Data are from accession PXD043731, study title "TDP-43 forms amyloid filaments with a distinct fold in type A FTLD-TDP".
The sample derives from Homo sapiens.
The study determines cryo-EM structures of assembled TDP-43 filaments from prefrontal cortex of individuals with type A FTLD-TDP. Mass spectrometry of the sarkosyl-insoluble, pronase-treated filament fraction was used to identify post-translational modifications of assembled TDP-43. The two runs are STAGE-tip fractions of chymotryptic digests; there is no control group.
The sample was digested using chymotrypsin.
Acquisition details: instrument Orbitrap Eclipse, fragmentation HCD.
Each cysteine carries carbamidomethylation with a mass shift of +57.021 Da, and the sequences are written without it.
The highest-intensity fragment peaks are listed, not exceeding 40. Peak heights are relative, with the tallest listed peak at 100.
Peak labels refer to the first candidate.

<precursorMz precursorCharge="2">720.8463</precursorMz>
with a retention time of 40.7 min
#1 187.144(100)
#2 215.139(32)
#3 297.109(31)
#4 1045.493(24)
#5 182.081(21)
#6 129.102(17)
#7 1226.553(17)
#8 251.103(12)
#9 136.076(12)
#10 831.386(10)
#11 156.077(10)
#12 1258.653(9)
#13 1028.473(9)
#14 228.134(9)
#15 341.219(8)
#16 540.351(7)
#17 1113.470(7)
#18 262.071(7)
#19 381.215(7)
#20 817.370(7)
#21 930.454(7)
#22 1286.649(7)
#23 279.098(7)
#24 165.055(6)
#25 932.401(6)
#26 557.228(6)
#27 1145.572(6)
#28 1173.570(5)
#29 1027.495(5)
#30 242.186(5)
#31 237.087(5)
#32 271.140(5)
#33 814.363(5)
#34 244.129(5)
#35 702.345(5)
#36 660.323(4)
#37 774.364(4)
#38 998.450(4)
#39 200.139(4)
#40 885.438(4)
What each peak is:
182.08	y1
297.11	y2
998.45	y9
1113.47	y10
1226.55	y11
215.14	b2
279.10	y2-H2O
187.14	a2
244.13	DK internal
271.14	NGV internal
136.08	Imm-Y
Top hit: TIIDKSSENGVDY
Estimated probability: 90%
Mods: none
Molecular formula: C61H97N15O25
Theoretical neutral mass: 1439.6780 Da
Mass error: +0.0 ppm
Intensity explained: 52%
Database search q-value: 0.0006
Protein: 2-oxoglutarate dehydrogenase complex component E1 (OGDH, Q02218)
Location: 292-304
Cleavage: one end was not made by the enzyme
Order not fixed by the main ion series: T1-I2, K5-V11